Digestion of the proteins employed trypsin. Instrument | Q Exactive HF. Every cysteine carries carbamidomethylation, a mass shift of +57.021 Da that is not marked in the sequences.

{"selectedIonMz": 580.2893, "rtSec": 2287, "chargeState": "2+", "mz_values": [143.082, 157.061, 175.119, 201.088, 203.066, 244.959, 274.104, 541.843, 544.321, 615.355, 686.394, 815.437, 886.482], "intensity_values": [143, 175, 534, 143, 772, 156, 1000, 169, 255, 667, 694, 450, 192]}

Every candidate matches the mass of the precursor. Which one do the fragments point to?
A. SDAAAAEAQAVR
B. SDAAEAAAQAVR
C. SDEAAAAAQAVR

B.

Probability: 99%
Peak annotations: 274.104 [b3] | 203.066 [b2] | 686.394 [y7] | 615.355 [y6] | 175.119 [y1] | 815.437 [y8] | 544.321 [y5] | 886.482 [y9] | 201.088 [AE internal] | 143.082 [AA internal]